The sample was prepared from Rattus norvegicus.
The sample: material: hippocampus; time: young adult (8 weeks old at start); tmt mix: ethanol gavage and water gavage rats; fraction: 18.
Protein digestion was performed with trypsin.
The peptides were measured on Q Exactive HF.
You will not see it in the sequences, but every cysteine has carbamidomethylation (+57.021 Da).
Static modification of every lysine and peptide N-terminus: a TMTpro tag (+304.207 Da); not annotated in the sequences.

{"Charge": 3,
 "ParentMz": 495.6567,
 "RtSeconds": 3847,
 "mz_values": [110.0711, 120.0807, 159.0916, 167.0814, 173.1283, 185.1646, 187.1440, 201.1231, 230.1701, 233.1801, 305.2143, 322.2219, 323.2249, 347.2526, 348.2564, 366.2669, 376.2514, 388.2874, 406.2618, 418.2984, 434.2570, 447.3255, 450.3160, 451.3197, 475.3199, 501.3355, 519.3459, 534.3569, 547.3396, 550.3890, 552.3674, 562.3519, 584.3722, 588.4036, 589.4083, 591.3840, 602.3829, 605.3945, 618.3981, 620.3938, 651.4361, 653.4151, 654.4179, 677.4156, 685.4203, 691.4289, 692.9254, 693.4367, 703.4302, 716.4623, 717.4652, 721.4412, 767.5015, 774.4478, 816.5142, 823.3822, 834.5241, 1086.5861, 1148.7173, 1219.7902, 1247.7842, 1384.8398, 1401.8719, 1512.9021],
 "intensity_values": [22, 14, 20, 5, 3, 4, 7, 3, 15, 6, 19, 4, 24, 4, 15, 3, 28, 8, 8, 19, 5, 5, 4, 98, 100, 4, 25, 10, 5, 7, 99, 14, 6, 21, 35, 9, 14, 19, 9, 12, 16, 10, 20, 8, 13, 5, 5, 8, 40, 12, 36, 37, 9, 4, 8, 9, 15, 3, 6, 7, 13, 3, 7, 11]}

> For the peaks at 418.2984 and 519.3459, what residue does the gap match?
The peaks are 101.0475 apart, matching threonine (T) with residue mass 101.0477.

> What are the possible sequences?
ITTTLVTK, 0.99

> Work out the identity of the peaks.
tag ion = 305.2143 | b1 = 418.2984 | y1 = 451.3197 | b2-H2O = 501.3355 | b2 = 519.3459 | y2-H2O = 534.3569 | y2 = 552.3674 | b3-H2O = 602.3829 | b3 = 620.3938 | y3 = 651.4361 | b4-H2O = 703.4302 | b4 = 721.4412 | b5-H2O = 816.5142 | b5 = 834.5241

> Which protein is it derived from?
Uncharacterized protein (Spata33, A6IZW5), residues 19 to 26.

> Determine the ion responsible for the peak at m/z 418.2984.
m/z 418.2984 is identified as b1, representing the first residue (I), charge 1+.